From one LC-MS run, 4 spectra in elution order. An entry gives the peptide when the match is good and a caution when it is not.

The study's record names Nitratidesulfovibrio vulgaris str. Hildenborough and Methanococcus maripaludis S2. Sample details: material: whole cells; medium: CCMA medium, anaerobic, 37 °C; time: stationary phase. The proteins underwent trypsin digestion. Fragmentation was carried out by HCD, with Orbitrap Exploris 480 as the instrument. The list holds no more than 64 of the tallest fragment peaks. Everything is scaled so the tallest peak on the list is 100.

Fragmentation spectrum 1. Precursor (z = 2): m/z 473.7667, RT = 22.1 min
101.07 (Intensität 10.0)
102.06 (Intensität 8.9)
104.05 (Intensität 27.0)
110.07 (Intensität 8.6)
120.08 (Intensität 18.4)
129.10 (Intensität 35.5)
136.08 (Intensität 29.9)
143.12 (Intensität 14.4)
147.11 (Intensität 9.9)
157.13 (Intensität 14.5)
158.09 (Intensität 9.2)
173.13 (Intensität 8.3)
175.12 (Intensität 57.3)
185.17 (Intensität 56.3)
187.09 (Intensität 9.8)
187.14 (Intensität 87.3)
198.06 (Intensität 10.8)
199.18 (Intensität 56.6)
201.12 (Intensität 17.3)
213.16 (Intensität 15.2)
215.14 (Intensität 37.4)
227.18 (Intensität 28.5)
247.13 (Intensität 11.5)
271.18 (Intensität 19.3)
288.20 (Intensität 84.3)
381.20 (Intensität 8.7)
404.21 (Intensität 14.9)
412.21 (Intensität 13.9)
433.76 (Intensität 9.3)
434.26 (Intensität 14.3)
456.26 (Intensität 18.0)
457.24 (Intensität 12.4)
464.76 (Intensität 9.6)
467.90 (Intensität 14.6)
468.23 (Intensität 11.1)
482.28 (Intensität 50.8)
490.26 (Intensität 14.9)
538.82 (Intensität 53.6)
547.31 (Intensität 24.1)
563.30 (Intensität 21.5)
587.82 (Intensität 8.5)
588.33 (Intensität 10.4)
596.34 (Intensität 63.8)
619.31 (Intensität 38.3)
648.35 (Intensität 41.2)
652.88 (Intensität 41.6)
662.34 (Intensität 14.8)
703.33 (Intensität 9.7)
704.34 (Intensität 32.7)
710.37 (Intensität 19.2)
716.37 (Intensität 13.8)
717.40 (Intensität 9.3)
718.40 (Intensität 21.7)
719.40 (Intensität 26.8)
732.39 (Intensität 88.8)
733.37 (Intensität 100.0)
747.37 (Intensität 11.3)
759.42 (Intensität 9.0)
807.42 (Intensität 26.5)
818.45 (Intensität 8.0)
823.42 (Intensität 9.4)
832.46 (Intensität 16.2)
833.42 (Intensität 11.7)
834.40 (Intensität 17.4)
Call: TLLESDLR [very high]
Elemental formula: C40H71N11O15; Precursor error: +6.1 ppm; Explained intensity: 28%; Protein match: Glutathione-regulated potassium-efflux system protein KefB, putative (DVU_2302, Q729P8)
Marked peaks:
101.07 (Intensität 10.0) (n/a)
102.06 (Intensität 8.9) (immonium E)
104.05 (Intensität 27.0) (n/a)
110.07 (Intensität 8.6) (n/a)
120.08 (Intensität 18.4) (n/a)
129.10 (Intensität 35.5) (n/a)
136.08 (Intensität 29.9) (n/a)
143.12 (Intensität 14.4) (n/a)
147.11 (Intensität 9.9) (n/a)
157.13 (Intensität 14.5) (n/a)
158.09 (Intensität 9.2) (y1-17)
173.13 (Intensität 8.3) (n/a)
175.12 (Intensität 57.3) (y1)
185.17 (Intensität 56.3) (n/a)
187.09 (Intensität 9.8) (n/a)
187.14 (Intensität 87.3) (a2)
198.06 (Intensität 10.8) (n/a)
199.18 (Intensität 56.6) (n/a)
201.12 (Intensität 17.3) (n/a)
213.16 (Intensität 15.2) (n/a)
215.14 (Intensität 37.4) (b2)
227.18 (Intensität 28.5) (n/a)
247.13 (Intensität 11.5) (n/a)
271.18 (Intensität 19.3) (y2-17)
288.20 (Intensität 84.3) (y2)
381.20 (Intensität 8.7) (n/a)
404.21 (Intensität 14.9) (n/a)
412.21 (Intensität 13.9) (n/a)
433.76 (Intensität 9.3) (n/a)
434.26 (Intensität 14.3) (n/a)
456.26 (Intensität 18.0) (n/a)
457.24 (Intensität 12.4) (n/a)
464.76 (Intensität 9.6) (parent-18^2+)
467.90 (Intensität 14.6) (n/a)
468.23 (Intensität 11.1) (n/a)
482.28 (Intensität 50.8) (n/a)
490.26 (Intensität 14.9) (y4)
538.82 (Intensität 53.6) (n/a)
547.31 (Intensität 24.1) (n/a)
563.30 (Intensität 21.5) (n/a)
587.82 (Intensität 8.5) (n/a)
588.33 (Intensität 10.4) (n/a)
596.34 (Intensität 63.8) (n/a)
619.31 (Intensität 38.3) (y5)
648.35 (Intensität 41.2) (n/a)
652.88 (Intensität 41.6) (n/a)
662.34 (Intensität 14.8) (n/a)
703.33 (Intensität 9.7) (n/a)
704.34 (Intensität 32.7) (n/a)
710.37 (Intensität 19.2) (n/a)
716.37 (Intensität 13.8) (n/a)
717.40 (Intensität 9.3) (n/a)
718.40 (Intensität 21.7) (n/a)
719.40 (Intensität 26.8) (n/a)
732.39 (Intensität 88.8) (y6)
733.37 (Intensität 100.0) (n/a)
747.37 (Intensität 11.3) (n/a)
759.42 (Intensität 9.0) (n/a)
807.42 (Intensität 26.5) (n/a)
818.45 (Intensität 8.0) (n/a)
823.42 (Intensität 9.4) (n/a)
832.46 (Intensität 16.2) (n/a)
833.42 (Intensität 11.7) (n/a)
834.40 (Intensität 17.4) (n/a)

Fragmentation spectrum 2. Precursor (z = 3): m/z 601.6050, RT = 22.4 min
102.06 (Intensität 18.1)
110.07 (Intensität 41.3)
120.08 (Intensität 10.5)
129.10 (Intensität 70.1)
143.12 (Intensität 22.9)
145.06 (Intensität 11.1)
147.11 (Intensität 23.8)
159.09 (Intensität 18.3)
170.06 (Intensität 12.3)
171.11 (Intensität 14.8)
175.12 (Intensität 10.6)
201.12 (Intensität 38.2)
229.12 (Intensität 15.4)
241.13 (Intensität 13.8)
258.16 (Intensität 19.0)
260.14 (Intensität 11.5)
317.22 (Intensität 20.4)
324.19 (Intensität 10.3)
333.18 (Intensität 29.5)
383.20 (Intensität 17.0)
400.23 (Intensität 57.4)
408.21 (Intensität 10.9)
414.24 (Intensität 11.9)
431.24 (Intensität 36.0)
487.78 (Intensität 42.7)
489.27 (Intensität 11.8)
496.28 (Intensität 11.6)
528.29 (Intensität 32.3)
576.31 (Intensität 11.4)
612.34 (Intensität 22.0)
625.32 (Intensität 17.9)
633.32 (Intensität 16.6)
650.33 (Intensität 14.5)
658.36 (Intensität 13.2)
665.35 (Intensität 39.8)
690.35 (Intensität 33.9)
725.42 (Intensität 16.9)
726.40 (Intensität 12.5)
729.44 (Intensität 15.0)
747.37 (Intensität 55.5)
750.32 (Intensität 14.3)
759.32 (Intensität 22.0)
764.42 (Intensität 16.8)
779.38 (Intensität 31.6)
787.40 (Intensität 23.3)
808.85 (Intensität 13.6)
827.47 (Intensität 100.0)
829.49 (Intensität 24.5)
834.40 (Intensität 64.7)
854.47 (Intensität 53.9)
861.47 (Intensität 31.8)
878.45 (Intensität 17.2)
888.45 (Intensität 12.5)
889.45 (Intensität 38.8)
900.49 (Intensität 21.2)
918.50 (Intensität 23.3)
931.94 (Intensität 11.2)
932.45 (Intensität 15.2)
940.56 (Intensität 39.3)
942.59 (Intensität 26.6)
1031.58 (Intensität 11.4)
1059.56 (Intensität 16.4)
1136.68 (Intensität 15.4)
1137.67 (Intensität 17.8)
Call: WVEEMSHYKGYMDK [low]
Marked peaks:
102.06 (Intensität 18.1) (immonium E)
110.07 (Intensität 41.3) (immonium H)
120.08 (Intensität 10.5) (n/a)
129.10 (Intensität 70.1) (y1-18)
143.12 (Intensität 22.9) (n/a)
145.06 (Intensität 11.1) (n/a)
147.11 (Intensität 23.8) (y1)
159.09 (Intensität 18.3) (immonium W)
170.06 (Intensität 12.3) (n/a)
171.11 (Intensität 14.8) (n/a)
175.12 (Intensität 10.6) (n/a)
201.12 (Intensität 38.2) (n/a)
229.12 (Intensität 15.4) (n/a)
241.13 (Intensität 13.8) (n/a)
258.16 (Intensität 19.0) (a2)
260.14 (Intensität 11.5) (n/a)
317.22 (Intensität 20.4) (n/a)
324.19 (Intensität 10.3) (n/a)
333.18 (Intensität 29.5) (n/a)
383.20 (Intensität 17.0) (n/a)
400.23 (Intensität 57.4) (n/a)
408.21 (Intensität 10.9) (n/a)
414.24 (Intensität 11.9) (n/a)
431.24 (Intensität 36.0) (n/a)
487.78 (Intensität 42.7) (n/a)
489.27 (Intensität 11.8) (n/a)
496.28 (Intensität 11.6) (n/a)
528.29 (Intensität 32.3) (n/a)
576.31 (Intensität 11.4) (n/a)
612.34 (Intensität 22.0) (n/a)
625.32 (Intensität 17.9) (n/a)
633.32 (Intensität 16.6) (n/a)
650.33 (Intensität 14.5) (n/a)
658.36 (Intensität 13.2) (n/a)
665.35 (Intensität 39.8) (n/a)
690.35 (Intensität 33.9) (n/a)
725.42 (Intensität 16.9) (n/a)
726.40 (Intensität 12.5) (n/a)
729.44 (Intensität 15.0) (n/a)
747.37 (Intensität 55.5) (n/a)
750.32 (Intensität 14.3) (y12-18^2+)
759.32 (Intensität 22.0) (y12^2+)
764.42 (Intensität 16.8) (n/a)
779.38 (Intensität 31.6) (n/a)
787.40 (Intensität 23.3) (n/a)
808.85 (Intensität 13.6) (y13^2+)
827.47 (Intensität 100.0) (n/a)
829.49 (Intensität 24.5) (n/a)
834.40 (Intensität 64.7) (n/a)
854.47 (Intensität 53.9) (n/a)
861.47 (Intensität 31.8) (n/a)
878.45 (Intensität 17.2) (n/a)
888.45 (Intensität 12.5) (n/a)
889.45 (Intensität 38.8) (n/a)
900.49 (Intensität 21.2) (n/a)
918.50 (Intensität 23.3) (n/a)
931.94 (Intensität 11.2) (n/a)
932.45 (Intensität 15.2) (n/a)
940.56 (Intensität 39.3) (n/a)
942.59 (Intensität 26.6) (n/a)
1031.58 (Intensität 11.4) (n/a)
1059.56 (Intensität 16.4) (n/a)
1136.68 (Intensität 15.4) (n/a)
1137.67 (Intensität 17.8) (n/a)
Probably mixed in: IRETVLDLPVHQPAGR, charge 3, m/z 601.01; its peaks: y1 175.12, y4 400.23, y5 528.29, y6 665.35, b7 827.47, y8 861.47

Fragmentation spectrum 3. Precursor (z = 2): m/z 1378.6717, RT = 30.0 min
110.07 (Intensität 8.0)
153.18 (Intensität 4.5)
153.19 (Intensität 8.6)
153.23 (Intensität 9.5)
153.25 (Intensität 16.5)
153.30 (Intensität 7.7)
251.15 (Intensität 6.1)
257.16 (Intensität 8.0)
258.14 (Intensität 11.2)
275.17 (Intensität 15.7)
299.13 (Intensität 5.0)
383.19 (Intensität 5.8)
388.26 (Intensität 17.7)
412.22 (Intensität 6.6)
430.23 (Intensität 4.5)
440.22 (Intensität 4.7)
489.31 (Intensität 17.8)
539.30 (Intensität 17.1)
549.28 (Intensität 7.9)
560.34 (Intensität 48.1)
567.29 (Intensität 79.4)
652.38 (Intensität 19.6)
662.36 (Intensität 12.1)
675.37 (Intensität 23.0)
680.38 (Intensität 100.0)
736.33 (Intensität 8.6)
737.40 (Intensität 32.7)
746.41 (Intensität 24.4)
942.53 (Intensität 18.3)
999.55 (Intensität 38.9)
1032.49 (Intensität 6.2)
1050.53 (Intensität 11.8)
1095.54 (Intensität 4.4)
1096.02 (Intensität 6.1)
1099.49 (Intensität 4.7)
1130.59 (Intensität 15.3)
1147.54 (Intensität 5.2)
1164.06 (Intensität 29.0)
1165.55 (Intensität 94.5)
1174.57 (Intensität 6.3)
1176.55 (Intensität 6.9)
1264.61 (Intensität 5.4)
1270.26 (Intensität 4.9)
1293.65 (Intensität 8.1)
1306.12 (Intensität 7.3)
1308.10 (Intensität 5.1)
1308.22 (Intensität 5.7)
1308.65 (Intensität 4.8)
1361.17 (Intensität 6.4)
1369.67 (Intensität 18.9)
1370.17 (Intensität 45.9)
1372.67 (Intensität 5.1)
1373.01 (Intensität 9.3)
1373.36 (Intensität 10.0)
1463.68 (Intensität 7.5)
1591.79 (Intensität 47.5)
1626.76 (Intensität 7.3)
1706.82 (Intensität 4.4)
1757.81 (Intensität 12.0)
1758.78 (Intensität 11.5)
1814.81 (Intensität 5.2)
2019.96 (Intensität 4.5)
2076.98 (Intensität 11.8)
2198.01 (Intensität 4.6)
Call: AASSIHIGPSEDPSNYMGPVADATLQK [very high]
Elemental formula: C118H186N32O42S; Precursor error: +6.0 ppm; Explained intensity: 84%; Protein match: L-glutamate gamma-semialdehyde dehydrogenase (putA, Q725V6)
Marked peaks:
110.07 (Intensität 8.0) (immonium H)
153.18 (Intensität 4.5) (n/a)
153.19 (Intensität 8.6) (n/a)
153.23 (Intensität 9.5) (n/a)
153.25 (Intensität 16.5) (n/a)
153.30 (Intensität 7.7) (n/a)
251.15 (Intensität 6.1) (IH internal)
257.16 (Intensität 8.0) (y2-18)
258.14 (Intensität 11.2) (y2-17)
275.17 (Intensität 15.7) (y2)
299.13 (Intensität 5.0) (b4-18)
383.19 (Intensität 5.8) (PVAD internal)
388.26 (Intensität 17.7) (y3)
412.22 (Intensität 6.6) (b5-18)
430.23 (Intensität 4.5) (b5)
440.22 (Intensität 4.7) (n/a)
489.31 (Intensität 17.8) (y4)
539.30 (Intensität 17.1) (a6)
549.28 (Intensität 7.9) (b6-18)
560.34 (Intensität 48.1) (y5)
567.29 (Intensität 79.4) (b6)
652.38 (Intensität 19.6) (a7)
662.36 (Intensität 12.1) (b7-18)
675.37 (Intensität 23.0) (y6)
680.38 (Intensität 100.0) (b7)
736.33 (Intensität 8.6) (n/a)
737.40 (Intensität 32.7) (b8)
746.41 (Intensität 24.4) (y7)
942.53 (Intensität 18.3) (y9)
999.55 (Intensität 38.9) (y10)
1032.49 (Intensität 6.2) (b21-18^2+)
1050.53 (Intensität 11.8) (b11)
1095.54 (Intensität 4.4) (y21^2+)
1096.02 (Intensität 6.1) (n/a)
1099.49 (Intensität 4.7) (n/a)
1130.59 (Intensität 15.3) (y11)
1147.54 (Intensität 5.2) (b12-18)
1164.06 (Intensität 29.0) (y22^2+)
1165.55 (Intensität 94.5) (b12)
1174.57 (Intensität 6.3) (n/a)
1176.55 (Intensität 6.9) (n/a)
1264.61 (Intensität 5.4) (n/a)
1270.26 (Intensität 4.9) (n/a)
1293.65 (Intensität 8.1) (y12)
1306.12 (Intensität 7.3) (n/a)
1308.10 (Intensität 5.1) (n/a)
1308.22 (Intensität 5.7) (n/a)
1308.65 (Intensität 4.8) (n/a)
1361.17 (Intensität 6.4) (n/a)
1369.67 (Intensität 18.9) (parent-18^2+)
1370.17 (Intensität 45.9) (parent-17^2+)
1372.67 (Intensität 5.1) (n/a)
1373.01 (Intensität 9.3) (n/a)
1373.36 (Intensität 10.0) (n/a)
1463.68 (Intensität 7.5) (b15)
1591.79 (Intensität 47.5) (y15)
1626.76 (Intensität 7.3) (b16)
1706.82 (Intensität 4.4) (y16)
1757.81 (Intensität 12.0) (b17)
1758.78 (Intensität 11.5) (n/a)
1814.81 (Intensität 5.2) (b18)
2019.96 (Intensität 4.5) (y19)
2076.98 (Intensität 11.8) (y20)
2198.01 (Intensität 4.6) (n/a)

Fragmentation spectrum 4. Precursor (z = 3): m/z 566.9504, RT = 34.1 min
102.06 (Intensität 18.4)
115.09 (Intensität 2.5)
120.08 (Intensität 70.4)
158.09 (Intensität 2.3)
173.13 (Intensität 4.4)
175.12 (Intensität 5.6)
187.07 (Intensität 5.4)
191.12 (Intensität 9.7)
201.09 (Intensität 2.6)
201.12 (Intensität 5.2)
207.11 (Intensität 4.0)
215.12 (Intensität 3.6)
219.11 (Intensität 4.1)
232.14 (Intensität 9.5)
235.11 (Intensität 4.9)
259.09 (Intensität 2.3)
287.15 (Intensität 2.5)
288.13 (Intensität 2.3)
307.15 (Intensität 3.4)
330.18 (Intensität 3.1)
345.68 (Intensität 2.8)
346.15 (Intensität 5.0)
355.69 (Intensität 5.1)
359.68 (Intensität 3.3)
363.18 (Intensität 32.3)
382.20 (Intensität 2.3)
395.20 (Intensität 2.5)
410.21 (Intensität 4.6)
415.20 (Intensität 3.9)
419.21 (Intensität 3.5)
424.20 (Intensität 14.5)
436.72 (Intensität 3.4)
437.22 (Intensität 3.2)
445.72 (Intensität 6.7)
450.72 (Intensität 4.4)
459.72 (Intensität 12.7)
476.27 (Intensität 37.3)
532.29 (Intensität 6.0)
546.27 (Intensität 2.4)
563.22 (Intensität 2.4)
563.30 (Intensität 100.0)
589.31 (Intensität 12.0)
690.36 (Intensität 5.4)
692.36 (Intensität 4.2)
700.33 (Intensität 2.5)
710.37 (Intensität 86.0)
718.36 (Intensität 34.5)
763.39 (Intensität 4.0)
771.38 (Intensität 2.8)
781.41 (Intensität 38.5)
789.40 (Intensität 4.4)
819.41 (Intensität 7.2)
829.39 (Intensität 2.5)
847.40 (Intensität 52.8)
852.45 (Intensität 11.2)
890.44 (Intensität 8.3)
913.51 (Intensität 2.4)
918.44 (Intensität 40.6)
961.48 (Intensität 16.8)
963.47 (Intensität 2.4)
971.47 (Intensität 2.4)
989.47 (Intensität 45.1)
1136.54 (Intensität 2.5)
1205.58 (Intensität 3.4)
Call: FRDLGEEAAFSLMGR [very high]
Elemental formula: C74H115N21O23S; Precursor error: +5.8 ppm; Explained intensity: 93%; Protein match: Periplasmic [NiFe] hydrogenase large subunit (hysA, Q72AS3)
Marked peaks:
102.06 (Intensität 18.4) (immonium E)
115.09 (Intensität 2.5) (n/a)
120.08 (Intensität 70.4) (immonium F)
158.09 (Intensität 2.3) (y1-17)
173.13 (Intensität 4.4) (SL-28 internal)
175.12 (Intensität 5.6) (y1)
187.07 (Intensität 5.4) (GE internal)
191.12 (Intensität 9.7) (AF-28 internal)
201.09 (Intensität 2.6) (EA internal)
201.12 (Intensität 5.2) (SL internal)
207.11 (Intensität 4.0) (FS-28 internal)
215.12 (Intensität 3.6) (y2-17)
219.11 (Intensität 4.1) (AF internal)
232.14 (Intensität 9.5) (y2)
235.11 (Intensität 4.9) (FS internal)
259.09 (Intensität 2.3) (EE internal)
287.15 (Intensität 2.5) (b2-17)
288.13 (Intensität 2.3) (n/a)
307.15 (Intensität 3.4) (n/a)
330.18 (Intensität 3.1) (n/a)
345.68 (Intensität 2.8) (n/a)
346.15 (Intensität 5.0) (n/a)
355.69 (Intensität 5.1) (y6^2+)
359.68 (Intensität 3.3) (b6^2+)
363.18 (Intensität 32.3) (y3)
382.20 (Intensität 2.3) (y7-18^2+)
395.20 (Intensität 2.5) (n/a)
410.21 (Intensität 4.6) (n/a)
415.20 (Intensität 3.9) (b7-18^2+)
419.21 (Intensität 3.5) (b3)
424.20 (Intensität 14.5) (b7^2+)
436.72 (Intensität 3.4) (n/a)
437.22 (Intensität 3.2) (n/a)
445.72 (Intensität 6.7) (n/a)
450.72 (Intensität 4.4) (b8-18^2+)
459.72 (Intensität 12.7) (b8^2+)
476.27 (Intensität 37.3) (y4)
532.29 (Intensität 6.0) (b4)
546.27 (Intensität 2.4) (y5-17)
563.22 (Intensität 2.4) (n/a)
563.30 (Intensität 100.0) (y5)
589.31 (Intensität 12.0) (b5)
690.36 (Intensität 5.4) (a6)
692.36 (Intensität 4.2) (y6-18)
700.33 (Intensität 2.5) (n/a)
710.37 (Intensität 86.0) (y6)
718.36 (Intensität 34.5) (b6)
763.39 (Intensität 4.0) (y7-18)
771.38 (Intensität 2.8) (n/a)
781.41 (Intensität 38.5) (y7)
789.40 (Intensität 4.4) (n/a)
819.41 (Intensität 7.2) (a7)
829.39 (Intensität 2.5) (b7-18)
847.40 (Intensität 52.8) (b7)
852.45 (Intensität 11.2) (y8)
890.44 (Intensität 8.3) (a8)
913.51 (Intensität 2.4) (n/a)
918.44 (Intensität 40.6) (b8)
961.48 (Intensität 16.8) (a9)
963.47 (Intensität 2.4) (y9-18)
971.47 (Intensität 2.4) (b9-18)
989.47 (Intensität 45.1) (b9)
1136.54 (Intensität 2.5) (b10)
1205.58 (Intensität 3.4) (n/a)